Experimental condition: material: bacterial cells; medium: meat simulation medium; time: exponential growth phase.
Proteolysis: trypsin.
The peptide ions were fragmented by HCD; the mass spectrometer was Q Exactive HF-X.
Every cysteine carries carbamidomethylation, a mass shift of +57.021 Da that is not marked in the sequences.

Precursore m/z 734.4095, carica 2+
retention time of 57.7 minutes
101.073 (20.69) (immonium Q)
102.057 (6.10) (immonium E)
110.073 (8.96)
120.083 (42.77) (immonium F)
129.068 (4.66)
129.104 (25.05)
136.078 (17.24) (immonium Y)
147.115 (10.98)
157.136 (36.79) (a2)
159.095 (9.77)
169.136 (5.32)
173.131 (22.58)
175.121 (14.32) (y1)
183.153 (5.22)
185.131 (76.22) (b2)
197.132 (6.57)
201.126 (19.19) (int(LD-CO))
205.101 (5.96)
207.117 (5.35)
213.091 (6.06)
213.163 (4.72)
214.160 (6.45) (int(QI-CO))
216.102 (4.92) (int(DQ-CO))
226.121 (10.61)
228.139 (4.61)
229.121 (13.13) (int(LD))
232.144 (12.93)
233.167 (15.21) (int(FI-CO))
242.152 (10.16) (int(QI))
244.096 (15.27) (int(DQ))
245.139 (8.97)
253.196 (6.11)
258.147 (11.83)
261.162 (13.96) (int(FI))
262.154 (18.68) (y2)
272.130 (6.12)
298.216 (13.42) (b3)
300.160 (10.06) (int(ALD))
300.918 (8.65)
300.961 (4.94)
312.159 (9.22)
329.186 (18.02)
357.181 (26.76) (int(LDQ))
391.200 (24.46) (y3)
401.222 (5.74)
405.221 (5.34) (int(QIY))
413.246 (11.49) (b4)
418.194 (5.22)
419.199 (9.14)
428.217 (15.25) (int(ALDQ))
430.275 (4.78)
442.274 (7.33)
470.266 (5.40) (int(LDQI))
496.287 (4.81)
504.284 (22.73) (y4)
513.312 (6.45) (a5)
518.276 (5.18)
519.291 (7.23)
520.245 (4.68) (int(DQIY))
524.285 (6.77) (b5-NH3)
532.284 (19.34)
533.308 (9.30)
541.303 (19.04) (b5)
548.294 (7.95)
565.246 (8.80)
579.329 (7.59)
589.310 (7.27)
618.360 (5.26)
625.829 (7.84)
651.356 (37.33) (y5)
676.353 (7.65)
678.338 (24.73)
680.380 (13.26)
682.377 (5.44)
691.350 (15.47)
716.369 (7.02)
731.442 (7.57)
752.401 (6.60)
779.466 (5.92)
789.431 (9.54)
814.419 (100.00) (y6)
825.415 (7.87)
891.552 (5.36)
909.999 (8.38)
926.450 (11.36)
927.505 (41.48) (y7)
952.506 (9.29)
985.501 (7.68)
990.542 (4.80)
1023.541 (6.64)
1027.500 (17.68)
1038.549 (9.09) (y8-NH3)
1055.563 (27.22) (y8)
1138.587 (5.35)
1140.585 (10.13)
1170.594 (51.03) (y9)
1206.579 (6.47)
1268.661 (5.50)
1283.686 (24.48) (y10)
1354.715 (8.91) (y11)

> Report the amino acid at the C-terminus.
The residue is arginine (R).

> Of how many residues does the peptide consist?
Peptide length = 12 residues.

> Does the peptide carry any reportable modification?
No, there is none to report.

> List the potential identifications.
IALDQIYFIESR
Assignment confidence: 0.99